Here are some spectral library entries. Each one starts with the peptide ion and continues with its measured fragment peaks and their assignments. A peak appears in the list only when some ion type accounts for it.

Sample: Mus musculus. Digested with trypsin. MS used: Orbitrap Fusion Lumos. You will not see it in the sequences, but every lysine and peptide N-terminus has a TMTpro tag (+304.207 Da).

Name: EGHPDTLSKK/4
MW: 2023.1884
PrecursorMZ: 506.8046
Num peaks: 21
110.0710 693 H immonium
185.0922 86 int PD-28
213.0867 234 int PD
296.1242 86 int PDT-18
305.2143 267 whole tag
314.1345 194 int PDT
406.2621 78 a1
434.2572 265 b1
451.3200 621 y1
466.2928 68 y7(3+)
600.3426 999 a3
628.3376 879 b3
840.4167 251 b5
883.6234 115 y2
923.4556 98 b6-18
970.6544 474 y3
1083.7384 284 y4
1184.7867 416 y5
1281.7966 63 y6-18
1299.8141 306 y6
1396.8660 395 y7
Probability: 0.99